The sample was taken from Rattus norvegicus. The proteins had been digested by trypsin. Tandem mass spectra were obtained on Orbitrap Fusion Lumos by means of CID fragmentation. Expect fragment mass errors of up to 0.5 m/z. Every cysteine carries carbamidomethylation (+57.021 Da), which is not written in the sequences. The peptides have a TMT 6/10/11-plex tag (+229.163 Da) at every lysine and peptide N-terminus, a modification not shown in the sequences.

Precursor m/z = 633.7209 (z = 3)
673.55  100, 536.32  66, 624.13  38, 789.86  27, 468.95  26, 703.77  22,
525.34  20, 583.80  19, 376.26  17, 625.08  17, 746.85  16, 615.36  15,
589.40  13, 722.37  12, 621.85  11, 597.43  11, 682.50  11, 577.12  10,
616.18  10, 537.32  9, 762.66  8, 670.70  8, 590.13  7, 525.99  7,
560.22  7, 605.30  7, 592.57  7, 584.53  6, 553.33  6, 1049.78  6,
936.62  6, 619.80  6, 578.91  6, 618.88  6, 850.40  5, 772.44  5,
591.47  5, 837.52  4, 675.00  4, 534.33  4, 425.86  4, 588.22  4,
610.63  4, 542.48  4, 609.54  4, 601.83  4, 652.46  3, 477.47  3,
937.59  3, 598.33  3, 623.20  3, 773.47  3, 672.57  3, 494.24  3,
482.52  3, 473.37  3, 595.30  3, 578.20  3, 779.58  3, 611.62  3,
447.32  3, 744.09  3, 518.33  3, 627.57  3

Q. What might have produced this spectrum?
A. IPIVGQVLQSVCK, probability 99%

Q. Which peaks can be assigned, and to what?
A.
| m/z | ion |
|---|---|
| 376.26 | y1 |
| 468.95 | b7++ |
| 525.34 | b8++ or a3 |
| 536.32 | y2 |
| 537.32 | y2 13C |
| 553.33 | b3 |
| 589.40 | b9++ |
| 615.36 | y9-H2O++ |
| 624.13 | b10-H2O++ or y9++ |
| 652.46 | b4 |
| 673.55 | b11-H2O++ or y10++ |
| 682.50 | b11++ |
| 722.37 | y4 |
| 837.52 | b6 |
| 850.40 | y5 |
| 936.62 | b7 |
| 937.59 | b7 13C |
| 1049.78 | b8 |

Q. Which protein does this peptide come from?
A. Microsomal triglyceride transfer protein large subunit (Mttp, D4A1W8), residues 287 to 299.

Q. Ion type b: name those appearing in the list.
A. b3, b4, b6, b7, b8, b9 and b11.

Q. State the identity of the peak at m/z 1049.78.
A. The signal at m/z 1049.78 is annotated b8: the first 8 residues (IPIVGQVL), charge 1+.